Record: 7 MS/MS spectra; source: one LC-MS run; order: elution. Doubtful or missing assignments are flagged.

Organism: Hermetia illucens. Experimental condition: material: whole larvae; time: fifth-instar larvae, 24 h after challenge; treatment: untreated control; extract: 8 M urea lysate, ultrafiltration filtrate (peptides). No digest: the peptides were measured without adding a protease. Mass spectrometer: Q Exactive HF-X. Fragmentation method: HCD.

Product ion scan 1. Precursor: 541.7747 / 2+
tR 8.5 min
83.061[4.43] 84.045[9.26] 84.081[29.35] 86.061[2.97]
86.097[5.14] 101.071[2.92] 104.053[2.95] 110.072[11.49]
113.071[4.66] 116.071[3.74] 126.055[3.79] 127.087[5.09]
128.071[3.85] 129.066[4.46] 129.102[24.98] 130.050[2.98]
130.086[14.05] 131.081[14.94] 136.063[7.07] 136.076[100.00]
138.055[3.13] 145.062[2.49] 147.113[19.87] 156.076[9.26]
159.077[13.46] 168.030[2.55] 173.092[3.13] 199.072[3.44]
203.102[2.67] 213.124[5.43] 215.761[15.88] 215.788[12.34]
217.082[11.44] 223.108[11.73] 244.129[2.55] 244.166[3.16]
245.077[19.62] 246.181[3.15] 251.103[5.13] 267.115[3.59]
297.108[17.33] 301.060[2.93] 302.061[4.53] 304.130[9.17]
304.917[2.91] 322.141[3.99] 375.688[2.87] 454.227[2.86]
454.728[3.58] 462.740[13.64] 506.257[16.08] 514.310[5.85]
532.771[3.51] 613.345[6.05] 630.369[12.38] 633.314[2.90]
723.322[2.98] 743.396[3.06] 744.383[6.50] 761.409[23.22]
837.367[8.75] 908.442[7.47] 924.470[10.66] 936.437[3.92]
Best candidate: ASYMNRNVK
Probability: 99%
Cleavages seen: 7 of 8
Species: Hermetia illucens
Precursor neutral mass: 1081.535 Da
Order not shown by the fragments: N5-R6
Ions assigned:
147.11	y_1
246.18	y_2
630.37	y_5
761.41	y_6
924.47	y_7
462.74	y_7²⁺
506.26	y_8²⁺
159.08	b_2
322.14	b_3
723.32	b_6
837.37	b_7
936.44	b_8
129.10	y_1-H2O
130.09	y_1-NH3
613.35	y_5-NH3
744.38	y_6-NH3
454.23	y_7-NH3²⁺
304.13	b_3-H2O
131.08	a_2
908.44	a_8
532.77	parent-H2O²⁺
223.11	int(SY-CO)
251.10	int(SY)
84.08	Imm-K-NH3
104.05	Imm-M
136.08	Imm-Y

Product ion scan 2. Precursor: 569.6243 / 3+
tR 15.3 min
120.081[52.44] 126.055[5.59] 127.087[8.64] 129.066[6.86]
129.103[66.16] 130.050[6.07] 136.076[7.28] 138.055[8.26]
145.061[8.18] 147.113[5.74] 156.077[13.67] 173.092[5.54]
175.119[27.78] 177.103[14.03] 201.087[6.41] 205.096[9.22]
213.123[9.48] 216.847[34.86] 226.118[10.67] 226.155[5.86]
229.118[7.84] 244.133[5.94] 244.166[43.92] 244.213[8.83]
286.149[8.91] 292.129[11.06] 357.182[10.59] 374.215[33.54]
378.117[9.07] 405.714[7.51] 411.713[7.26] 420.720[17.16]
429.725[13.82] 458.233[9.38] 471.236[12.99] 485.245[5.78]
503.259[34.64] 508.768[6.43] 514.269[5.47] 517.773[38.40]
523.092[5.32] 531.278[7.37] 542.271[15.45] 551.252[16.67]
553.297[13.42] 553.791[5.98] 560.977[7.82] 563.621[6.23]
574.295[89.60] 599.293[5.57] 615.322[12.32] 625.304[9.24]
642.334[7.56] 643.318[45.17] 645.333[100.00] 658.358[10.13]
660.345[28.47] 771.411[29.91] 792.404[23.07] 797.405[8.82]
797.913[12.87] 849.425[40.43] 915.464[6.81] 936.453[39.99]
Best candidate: [Acetyl]-ASNRATKSGFAAEAQR
Probability: 99%
Cleavages seen: 13 of 15
Species: Hermetia illucens
Precursor neutral mass: 1705.851 Da
Order not shown by the fragments: N3-R4, A14-Q15
Ions assigned:
175.12	y_1
374.22	y_3
503.26	y_4
574.30	y_5
645.33	y_6
792.40	y_7
849.43	y_8
936.45	y_9
797.41	y_15²⁺
201.09	b_2
471.24	b_4
542.27	b_5
643.32	b_6
771.41	b_7
429.73	b_8²⁺
915.46	b_9
458.23	b_9²⁺
286.15	y_2-NH3
485.25	y_4-H2O
625.30	b_6-H2O
420.72	b_8-H2O²⁺
173.09	a_2
615.32	a_6
563.62	parent-H2O³⁺
145.06	int(SG)
177.10	int(GF-CO)
205.10	int(GF)
292.13	int(SGF)
120.08	Imm-F
797.91	y_15²⁺+i

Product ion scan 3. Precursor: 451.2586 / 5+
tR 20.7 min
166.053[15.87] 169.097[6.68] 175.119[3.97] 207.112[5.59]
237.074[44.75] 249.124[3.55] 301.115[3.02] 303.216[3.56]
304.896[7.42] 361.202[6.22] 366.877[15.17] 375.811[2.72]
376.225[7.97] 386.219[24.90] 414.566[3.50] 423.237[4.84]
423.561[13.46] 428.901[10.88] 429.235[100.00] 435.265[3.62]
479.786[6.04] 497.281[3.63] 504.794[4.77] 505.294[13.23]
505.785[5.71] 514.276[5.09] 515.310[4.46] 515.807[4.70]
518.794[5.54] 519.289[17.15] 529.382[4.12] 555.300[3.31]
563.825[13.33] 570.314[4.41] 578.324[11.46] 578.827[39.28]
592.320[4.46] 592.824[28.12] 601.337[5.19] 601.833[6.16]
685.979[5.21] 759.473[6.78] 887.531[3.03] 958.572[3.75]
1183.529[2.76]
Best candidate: RAWGGKKENVPAAQTELIKR
Probability: 90%
Cleavages seen: 9 of 19
Species: Hermetia illucens
Precursor neutral mass: 2251.257 Da
Order not shown by the fragments: R1-N9, T15-E16
Ions assigned:
175.12	y_1
303.22	y_2
529.38	y_4
759.47	y_6
887.53	y_7
958.57	y_8
479.79	y_8²⁺
515.31	y_9²⁺
376.23	y_10³⁺
514.28	b_9²⁺
435.27	y_7-H2O²⁺
555.30	b_10-NH3²⁺
563.83	parent⁴⁺
515.81	y_9²⁺+i

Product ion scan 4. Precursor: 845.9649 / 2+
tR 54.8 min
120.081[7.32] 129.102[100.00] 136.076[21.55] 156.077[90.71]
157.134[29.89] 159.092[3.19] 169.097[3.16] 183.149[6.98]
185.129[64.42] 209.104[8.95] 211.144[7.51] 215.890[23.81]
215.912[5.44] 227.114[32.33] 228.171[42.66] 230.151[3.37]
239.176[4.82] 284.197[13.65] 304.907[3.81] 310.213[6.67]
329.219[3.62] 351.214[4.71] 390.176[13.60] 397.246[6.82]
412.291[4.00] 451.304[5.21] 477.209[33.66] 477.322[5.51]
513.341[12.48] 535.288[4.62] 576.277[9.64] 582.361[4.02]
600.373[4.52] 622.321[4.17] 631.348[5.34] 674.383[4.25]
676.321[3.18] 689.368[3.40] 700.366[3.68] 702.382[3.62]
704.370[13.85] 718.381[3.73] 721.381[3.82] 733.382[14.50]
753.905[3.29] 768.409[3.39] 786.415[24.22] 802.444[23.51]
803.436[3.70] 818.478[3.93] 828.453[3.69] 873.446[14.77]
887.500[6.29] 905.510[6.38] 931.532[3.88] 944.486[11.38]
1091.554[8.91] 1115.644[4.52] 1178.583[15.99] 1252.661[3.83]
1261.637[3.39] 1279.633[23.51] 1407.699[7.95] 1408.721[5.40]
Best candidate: AIVKTSFASPLVSYAH
Probability: 50%
Alternative assignments: AIVKTSFASPIVSYAH (50%)
Precursor neutral mass: 1689.915 Da
Ions assigned (first sequence):
156.08	y_1
227.11	y_2
390.18	y_3
477.21	y_4
576.28	y_5
689.37	y_6
786.42	y_7
873.45	y_8
944.49	y_9
1091.55	y_10
1178.58	y_11
1279.63	y_12
704.37	y_13²⁺
753.91	y_14²⁺
185.13	b_2
284.20	b_3
412.29	b_4
513.34	b_5
600.37	b_6
818.48	b_8
905.51	b_9
1115.64	b_11
209.10	y_2-H2O
768.41	y_7-H2O
582.36	b_6-H2O
887.50	b_9-H2O
157.13	a_2
183.15	int(PL-CO)
211.14	int(PL)
228.17	int(VK)
230.15	int(KT)
310.21	int(PLV)
329.22	int(VKT)
397.25	int(SPLV)
631.35	int(PLVSYA)
120.08	Imm-F
136.08	Imm-Y

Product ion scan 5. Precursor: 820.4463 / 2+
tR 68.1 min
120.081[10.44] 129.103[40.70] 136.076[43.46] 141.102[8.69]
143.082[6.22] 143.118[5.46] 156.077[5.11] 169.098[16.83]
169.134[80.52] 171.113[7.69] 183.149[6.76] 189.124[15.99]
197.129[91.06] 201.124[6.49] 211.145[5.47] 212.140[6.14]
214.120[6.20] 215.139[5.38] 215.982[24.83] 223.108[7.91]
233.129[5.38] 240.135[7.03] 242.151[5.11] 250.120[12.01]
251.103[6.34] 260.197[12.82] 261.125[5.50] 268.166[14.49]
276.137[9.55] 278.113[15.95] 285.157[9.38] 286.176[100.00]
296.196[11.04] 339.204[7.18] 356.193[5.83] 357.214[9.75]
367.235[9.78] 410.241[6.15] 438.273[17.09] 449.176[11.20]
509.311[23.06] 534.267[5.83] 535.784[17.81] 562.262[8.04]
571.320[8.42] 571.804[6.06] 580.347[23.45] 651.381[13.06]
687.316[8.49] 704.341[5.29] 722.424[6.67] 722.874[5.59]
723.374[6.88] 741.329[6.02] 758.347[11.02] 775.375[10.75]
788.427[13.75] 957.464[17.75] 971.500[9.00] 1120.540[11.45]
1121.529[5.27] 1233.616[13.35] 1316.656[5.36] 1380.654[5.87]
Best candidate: NYNGIAAAPVVAAAAPVA
Probability: 99%
Cleavages seen: 9 of 17
Precursor neutral mass: 1638.878 Da
Order not shown by the fragments: N1-Y2, N3-G4, P9-V10, V11-A14, V17-A18
Ions assigned:
189.12	y_2
286.18	y_3
357.21	y_4
278.11	b_2
449.18	b_4
562.26	b_5
704.34	b_7
775.38	b_8
971.50	b_10
171.11	y_2-H2O
268.17	y_3-H2O
339.20	y_4-H2O
687.32	b_7-NH3
758.35	b_8-NH3
250.12	a_2
534.27	a_5
214.12	int(AAA)
240.14	int(AAP)
242.15	int(GIA)
285.16	int(NGI)
296.20	int(PVV)
356.19	int(NGIA)
367.24	int(APVV)
438.27	int(PVVAA)
509.31	int(PVVAAA)
136.08	Imm-Y

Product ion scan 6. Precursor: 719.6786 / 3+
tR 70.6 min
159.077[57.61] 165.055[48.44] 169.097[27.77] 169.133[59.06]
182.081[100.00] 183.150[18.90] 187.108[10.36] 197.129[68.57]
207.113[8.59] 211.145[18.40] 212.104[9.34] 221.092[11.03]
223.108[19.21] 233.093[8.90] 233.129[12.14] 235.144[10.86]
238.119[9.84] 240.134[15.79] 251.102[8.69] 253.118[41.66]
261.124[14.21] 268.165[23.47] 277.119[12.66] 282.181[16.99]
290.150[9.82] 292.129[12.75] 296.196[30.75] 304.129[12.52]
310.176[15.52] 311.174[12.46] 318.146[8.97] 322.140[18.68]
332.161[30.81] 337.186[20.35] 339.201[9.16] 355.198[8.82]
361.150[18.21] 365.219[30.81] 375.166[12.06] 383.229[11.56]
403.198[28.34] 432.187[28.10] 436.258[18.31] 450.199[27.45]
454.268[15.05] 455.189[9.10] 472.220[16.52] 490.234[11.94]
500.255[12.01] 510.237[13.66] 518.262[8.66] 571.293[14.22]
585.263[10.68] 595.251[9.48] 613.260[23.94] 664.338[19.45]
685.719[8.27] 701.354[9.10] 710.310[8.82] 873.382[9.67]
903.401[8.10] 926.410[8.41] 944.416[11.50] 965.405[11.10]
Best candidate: SAYGAYPYAASVYSAPVVSAY
Probability: 90%
Cleavages seen: 9 of 20
Species: Hermetia illucens
Precursor neutral mass: 2156.014 Da
Order not shown by the fragments: S1-A2, G4-A5, A10-S19
Ions assigned:
182.08	y_1
253.12	y_2
159.08	b_2
322.14	b_3
450.20	b_5
613.26	b_6
710.31	b_7
873.38	b_8
944.42	b_9
304.13	b_3-H2O
361.15	b_4-H2O
432.19	b_5-H2O
595.25	b_6-H2O
926.41	b_9-H2O
268.17	int(APV)
292.13	int(AYG)
296.20	int(PVV)
332.16	int(AYP)
355.20	int(SAPV)
383.23	int(PVVS)
403.20	int(PYAA)
454.27	int(PVVSA)
490.23	int(PYAAS)

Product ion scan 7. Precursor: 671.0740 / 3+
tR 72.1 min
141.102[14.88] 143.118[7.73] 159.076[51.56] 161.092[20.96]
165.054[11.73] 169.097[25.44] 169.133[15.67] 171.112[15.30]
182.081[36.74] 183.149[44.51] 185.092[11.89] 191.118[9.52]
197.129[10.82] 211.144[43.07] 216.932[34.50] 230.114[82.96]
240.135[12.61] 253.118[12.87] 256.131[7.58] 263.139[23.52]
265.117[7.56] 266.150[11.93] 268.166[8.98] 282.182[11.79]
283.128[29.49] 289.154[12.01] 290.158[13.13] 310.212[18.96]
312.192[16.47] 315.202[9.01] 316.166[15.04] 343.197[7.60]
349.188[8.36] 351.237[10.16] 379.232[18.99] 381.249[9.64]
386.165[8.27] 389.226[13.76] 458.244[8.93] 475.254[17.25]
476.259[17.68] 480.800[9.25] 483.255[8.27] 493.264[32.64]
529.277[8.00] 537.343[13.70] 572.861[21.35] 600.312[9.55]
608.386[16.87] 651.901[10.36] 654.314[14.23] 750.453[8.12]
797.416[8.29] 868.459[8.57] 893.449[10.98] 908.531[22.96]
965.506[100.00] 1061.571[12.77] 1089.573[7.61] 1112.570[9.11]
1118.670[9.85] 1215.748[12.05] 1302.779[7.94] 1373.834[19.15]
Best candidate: SAPVLAARAAPLLAAPAPIVAA
Probability: 90%
Cleavages seen: 7 of 21
Species: Hermetia illucens
Precursor neutral mass: 2010.200 Da
Order not shown by the fragments: S1-A2, V4-A10, P11-L12, L13-A14, P16-V20
Ions assigned:
161.09	y_2
159.08	b_2
256.13	b_3
908.53	b_10
1118.67	b_12
1302.78	b_14
651.90	b_14²⁺
1373.83	b_15